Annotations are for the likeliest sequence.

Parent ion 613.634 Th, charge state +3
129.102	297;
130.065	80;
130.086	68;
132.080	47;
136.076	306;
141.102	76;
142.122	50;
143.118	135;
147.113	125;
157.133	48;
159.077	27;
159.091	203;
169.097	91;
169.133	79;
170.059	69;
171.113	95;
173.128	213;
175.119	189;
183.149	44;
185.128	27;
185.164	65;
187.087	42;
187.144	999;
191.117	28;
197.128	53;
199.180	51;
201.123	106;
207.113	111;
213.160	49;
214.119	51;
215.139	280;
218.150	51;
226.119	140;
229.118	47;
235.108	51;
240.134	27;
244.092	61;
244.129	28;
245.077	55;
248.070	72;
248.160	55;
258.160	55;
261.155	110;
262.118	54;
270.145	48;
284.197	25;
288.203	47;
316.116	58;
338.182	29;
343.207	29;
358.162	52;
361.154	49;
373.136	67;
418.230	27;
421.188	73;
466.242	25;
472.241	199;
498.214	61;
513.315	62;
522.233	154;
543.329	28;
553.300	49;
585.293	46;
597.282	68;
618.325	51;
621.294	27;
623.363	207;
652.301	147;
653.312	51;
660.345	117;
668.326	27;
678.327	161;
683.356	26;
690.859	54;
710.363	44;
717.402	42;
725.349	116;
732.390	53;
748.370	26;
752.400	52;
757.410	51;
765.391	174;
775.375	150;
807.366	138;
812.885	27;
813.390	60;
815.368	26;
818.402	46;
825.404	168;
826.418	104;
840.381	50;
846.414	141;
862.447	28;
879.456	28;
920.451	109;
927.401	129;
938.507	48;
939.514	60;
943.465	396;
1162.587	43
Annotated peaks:
- 129.102: y1-H2O+
- 130.086: y1-NH3+
- 147.113: y1+
- 187.144: a2+
- 197.128: b2-H2O+
- 215.139: b2+
- 244.129: y2-NH3+
- 261.155: y2+
- 316.116: EDA internal
- 358.162: LED internal
- 361.154: VTC[+57.0215] internal
- 421.188: y3+
- 522.233: y4+
- 678.327: y6+
- 748.370: y13++
- 807.366: y7+
- 812.885: y14++
- 920.451: y8+
- 1162.587: y10+
Proposed peptides:
1. TLEDAFNKLEGVTC[+57.0215]NK, 99%
PTMs: carbamidomethylation on C14; Molecular formula: C78H127N21O28S; Bond coverage: 10 of 15; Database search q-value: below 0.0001; Order taken from the database: T1-L2, D4-F6, N7-K8, G11-V12

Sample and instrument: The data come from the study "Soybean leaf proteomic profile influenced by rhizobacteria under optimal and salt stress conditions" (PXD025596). Derived from Glycine max. The sample: material: leaf; setting: growth chamber, vermiculite; time: 28 days after planting. The peptides come from proteins digested with trypsin. The measurements were made on Q Exactive HF.